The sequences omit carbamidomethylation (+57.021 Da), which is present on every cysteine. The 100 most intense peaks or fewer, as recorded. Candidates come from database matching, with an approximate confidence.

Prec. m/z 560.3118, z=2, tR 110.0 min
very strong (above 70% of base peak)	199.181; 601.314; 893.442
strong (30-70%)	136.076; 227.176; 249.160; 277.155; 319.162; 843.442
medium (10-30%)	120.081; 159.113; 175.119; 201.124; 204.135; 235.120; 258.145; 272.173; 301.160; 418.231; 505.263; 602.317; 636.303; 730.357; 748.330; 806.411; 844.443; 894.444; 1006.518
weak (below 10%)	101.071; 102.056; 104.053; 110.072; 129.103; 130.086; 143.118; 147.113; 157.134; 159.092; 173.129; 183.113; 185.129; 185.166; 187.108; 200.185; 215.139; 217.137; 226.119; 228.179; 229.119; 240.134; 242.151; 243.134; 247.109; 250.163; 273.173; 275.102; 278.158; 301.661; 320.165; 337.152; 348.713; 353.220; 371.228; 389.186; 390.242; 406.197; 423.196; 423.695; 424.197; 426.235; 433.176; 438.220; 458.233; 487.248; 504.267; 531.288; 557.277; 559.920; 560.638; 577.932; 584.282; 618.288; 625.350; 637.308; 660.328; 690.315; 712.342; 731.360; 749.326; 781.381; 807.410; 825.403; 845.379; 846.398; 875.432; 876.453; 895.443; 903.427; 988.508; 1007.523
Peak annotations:
- Imm-M, 104.05
- y1-H2O, 129.10
- y1-NH3, 130.09
- y1, 147.11
- y2-NH3, 187.11
- a2, 199.18
- a2 isotope, 200.19
- y2, 204.14
- b2, 227.18
- b2 isotope, 228.18
- internal-LSG-H2O, 240.13
- internal-LSG, 258.15
- y3, 319.16
- y3 isotope, 320.17
- b4-H2O, 353.22
- b4, 371.23
- internal-SGIM, 389.19
- y4, 418.23
- internal-MSVN[Deamidated], 433.18
- y9-H2O²⁺, 438.22
- y5-H2O, 487.25
- y5, 505.26
- y6-H2O, 618.29
- y6, 636.30
- y6 isotope, 637.31
- y8, 806.41
- y8 isotope, 807.41
- y9-H2O, 875.43
- y9, 893.44
- y9 isotope, 894.44
- y9 2nd isotope, 895.44
- y10-H2O, 988.51
- y10, 1006.52
- y10 isotope, 1007.52
Proposed peptides:
- ILSGIMSVN[Deamidated]GK (confidence 99%)
Monoisotopic mass: 1118.6005 Da
Bonds covered: 10 of 10
Precursor neutral mass: 1118.609 Da
Probable second peptide in the scan: IYLEPPTMR (2+, m/z 560.30): y1 175.12, b2 277.16, b3 390.24, y5 601.31, y6 730.36, y7 843.44

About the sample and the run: Origin (species): Homo sapiens. Sample conditions: material: colorectal tissue, microdissected cells (FFPE); clinical group: normal mucosa. Acquired with HCD fragmentation.